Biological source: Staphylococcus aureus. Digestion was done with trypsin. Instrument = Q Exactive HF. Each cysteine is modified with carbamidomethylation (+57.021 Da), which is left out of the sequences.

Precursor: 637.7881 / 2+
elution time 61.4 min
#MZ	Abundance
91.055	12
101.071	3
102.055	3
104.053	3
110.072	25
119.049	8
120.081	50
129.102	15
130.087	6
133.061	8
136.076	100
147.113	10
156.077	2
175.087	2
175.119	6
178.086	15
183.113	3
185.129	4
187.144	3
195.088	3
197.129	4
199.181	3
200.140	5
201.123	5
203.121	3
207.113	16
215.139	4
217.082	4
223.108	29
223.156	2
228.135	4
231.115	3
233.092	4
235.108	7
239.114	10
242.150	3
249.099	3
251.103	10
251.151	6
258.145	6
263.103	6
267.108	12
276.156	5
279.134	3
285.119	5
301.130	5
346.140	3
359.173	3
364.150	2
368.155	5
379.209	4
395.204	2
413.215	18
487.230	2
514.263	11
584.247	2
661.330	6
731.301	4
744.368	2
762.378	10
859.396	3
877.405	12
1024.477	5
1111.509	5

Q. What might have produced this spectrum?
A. YSFDTFTHEK
Chance of being right: 0.99

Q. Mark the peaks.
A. immonium E (102.055); immonium H (110.072); immonium F (120.081); y1-H2O+ (129.102); y1-NH3+ (130.087); immonium Y (136.076); y1+ (147.113); int(SF-CO) (207.113); int(DT) (217.082); a2+ (223.108); b2-H2O+ (233.092); int(SF) (235.108); int(TH) (239.114); int(HE-H2O) (249.099); b2+ (251.103); y2-H2O+ (258.145); int(FD) (263.103); int(HE) (267.108); y2+ (276.156); int(FDT-H2O) (346.140); int(FDT) (364.150); int(THE) (368.155); y3-H2O+ (395.204); y3+ (413.215); int(TFTH) (487.230); y4+ (514.263); y5+ (661.330); y6-H2O+ (744.368); y6+ (762.378); y7-H2O+ (859.396); y7+ (877.405); y8+ (1024.477); y9+ (1111.509)

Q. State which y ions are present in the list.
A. y1, y2, y3, y4, y5, y6, y7, y8 and y9.

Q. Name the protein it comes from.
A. Aldehyde dehydrogenase (alkH, A0A6K8TYF4), residues 419 to 428 (other genes whose proteins hold it: 5).

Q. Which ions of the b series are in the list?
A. b2.